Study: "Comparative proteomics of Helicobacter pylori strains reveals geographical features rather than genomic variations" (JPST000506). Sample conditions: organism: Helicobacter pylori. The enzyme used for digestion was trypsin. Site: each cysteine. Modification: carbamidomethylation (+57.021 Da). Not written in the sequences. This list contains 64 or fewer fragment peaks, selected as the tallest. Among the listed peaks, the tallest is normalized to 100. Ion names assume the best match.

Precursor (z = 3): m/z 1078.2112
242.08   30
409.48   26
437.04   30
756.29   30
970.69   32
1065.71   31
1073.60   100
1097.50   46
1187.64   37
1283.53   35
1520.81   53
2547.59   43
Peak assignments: 242.08 b(3)-H2O, 1073.60 y(10), 1187.64 y(11), 1520.81 y(14)
Interpretation: DSGLDTVSVTDCHIVLGYLNPDNFLGGLIK
Confidence: 0.60
Measured neutral mass: 3231.612 Da